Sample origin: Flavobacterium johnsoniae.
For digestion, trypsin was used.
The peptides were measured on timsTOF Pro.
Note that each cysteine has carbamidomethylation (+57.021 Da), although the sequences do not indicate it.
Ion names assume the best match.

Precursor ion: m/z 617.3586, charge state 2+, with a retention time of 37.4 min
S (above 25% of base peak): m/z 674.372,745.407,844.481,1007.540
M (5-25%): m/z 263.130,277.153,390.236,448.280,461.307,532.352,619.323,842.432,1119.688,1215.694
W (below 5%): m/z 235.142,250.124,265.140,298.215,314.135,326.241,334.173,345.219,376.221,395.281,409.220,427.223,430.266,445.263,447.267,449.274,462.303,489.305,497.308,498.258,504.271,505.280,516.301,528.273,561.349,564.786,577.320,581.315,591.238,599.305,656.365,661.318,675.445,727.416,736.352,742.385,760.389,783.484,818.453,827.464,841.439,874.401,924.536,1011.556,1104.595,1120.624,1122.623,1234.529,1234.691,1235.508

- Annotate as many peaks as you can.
  y7 at 745.407, y9 at 1007.540, y6 at 674.372, y8 at 844.481, b3 at 390.236, y4 at 448.280, int LY at 277.153, b4 at 489.305, y6-H2O at 656.365, y5 at 577.320, y10 at 1120.624, int YVA at 334.173, y8-NH3 at 827.464, int PES at 314.135, int LYV at 376.221, y4-H2O at 430.266, y9^2 at 504.271

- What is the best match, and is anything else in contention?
  LLYVAPESLTK [0.99]

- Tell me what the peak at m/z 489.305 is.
  The peak at m/z 489.305 is the ion b4, which here means the first 4 residues (LLYV), charge 1+.

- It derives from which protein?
  DNA helicase RecQ (SAMN05444388_103268, A0A1M5KZ55), residues 116 to 126; it is shared, with other genes numbering 1.